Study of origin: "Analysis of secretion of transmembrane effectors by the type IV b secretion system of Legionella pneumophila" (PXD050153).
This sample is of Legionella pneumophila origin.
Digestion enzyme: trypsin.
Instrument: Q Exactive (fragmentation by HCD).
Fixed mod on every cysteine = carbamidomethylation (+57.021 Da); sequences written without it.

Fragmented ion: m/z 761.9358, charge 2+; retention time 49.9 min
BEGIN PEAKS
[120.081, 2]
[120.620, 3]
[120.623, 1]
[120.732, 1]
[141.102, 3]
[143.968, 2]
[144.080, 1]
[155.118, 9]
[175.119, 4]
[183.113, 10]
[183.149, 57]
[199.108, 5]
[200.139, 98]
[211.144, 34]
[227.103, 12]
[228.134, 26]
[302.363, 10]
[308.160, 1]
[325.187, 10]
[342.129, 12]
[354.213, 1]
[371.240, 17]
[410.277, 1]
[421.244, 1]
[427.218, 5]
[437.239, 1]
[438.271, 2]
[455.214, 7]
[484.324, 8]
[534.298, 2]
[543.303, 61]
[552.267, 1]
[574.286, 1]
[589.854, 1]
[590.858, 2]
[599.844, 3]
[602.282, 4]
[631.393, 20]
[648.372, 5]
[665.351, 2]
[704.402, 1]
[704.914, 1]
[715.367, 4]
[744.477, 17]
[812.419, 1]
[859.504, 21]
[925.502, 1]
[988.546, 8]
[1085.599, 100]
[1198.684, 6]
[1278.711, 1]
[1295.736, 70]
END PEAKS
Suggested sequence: NIPLPEDIFLPVR
Probability: 99%
PTMs: none; Monoisotopic mass: 1521.8555 Da; Matched intensity: 92%; Bond coverage: 11 of 12
Labelled peaks: 175.119 (y1+ +R), 371.240 (y3+ +PV), 484.324 (y4+ +L), 631.393 (y5+ +F), 744.477 (y6+ +I), 859.504 (y7+ +D), 988.546 (y8+ +E), 1085.599 (y9+ +P), 543.303 (y9++), 1198.684 (y10+ +L), 599.844 (y10++), 1295.736 (y11+ +P), 648.372 (y11++), 704.914 (y12++ +I), 228.134 (b2+ +NI), 325.187 (b3+ +P), 438.271 (b4+ +L), 354.213 (y3-NH3+), 534.298 (y9-H2O++), 1278.711 (y11-NH3+), 308.160 (b3-NH3+), 421.244 (b4-NH3+), 200.139 (a2+), 410.277 (a4+), 183.149 (int IP-CO), 199.108 (int PE-CO), 211.144 (int IP), 227.103 (int PE), 342.129 (int PED), 437.239 (int PLPE), 455.214 (int LPED), 552.267 (int PLPED), 602.282 (int PEDIF), 665.351 (int PLPEDI), 715.367 (int PEDIFL), 120.081 (imm. F)